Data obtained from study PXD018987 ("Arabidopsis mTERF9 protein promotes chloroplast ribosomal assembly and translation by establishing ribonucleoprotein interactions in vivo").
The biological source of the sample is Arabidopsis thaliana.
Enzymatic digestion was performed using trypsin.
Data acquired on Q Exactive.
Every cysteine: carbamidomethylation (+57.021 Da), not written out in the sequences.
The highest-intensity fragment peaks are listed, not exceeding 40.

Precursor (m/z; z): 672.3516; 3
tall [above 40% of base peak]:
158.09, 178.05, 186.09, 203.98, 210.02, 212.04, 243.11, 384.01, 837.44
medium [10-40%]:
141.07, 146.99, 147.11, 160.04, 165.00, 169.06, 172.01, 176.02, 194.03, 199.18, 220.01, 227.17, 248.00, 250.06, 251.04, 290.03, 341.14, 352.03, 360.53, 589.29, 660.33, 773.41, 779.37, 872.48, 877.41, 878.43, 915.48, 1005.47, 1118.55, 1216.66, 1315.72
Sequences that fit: {"NAGVN[+0.9840]GSVVSEKVLANDNVK": "95%"}
Modifications: deamidation on N5
Monoisotopic mass: 2014.0331 Da
Share of listed intensity explained: 33%
Cleavages seen: 10 of 19
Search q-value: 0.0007
Fragment annotation: y1 at 147.11, a2 at 158.09, b2-NH3 at 169.06, b2 at 186.09, b3 at 243.11, y5 at 589.29, y6 at 660.33, y7 at 773.41, y16++ at 837.44, y8 at 872.48, y18++ at 915.48, y11 at 1216.66, y12 at 1315.72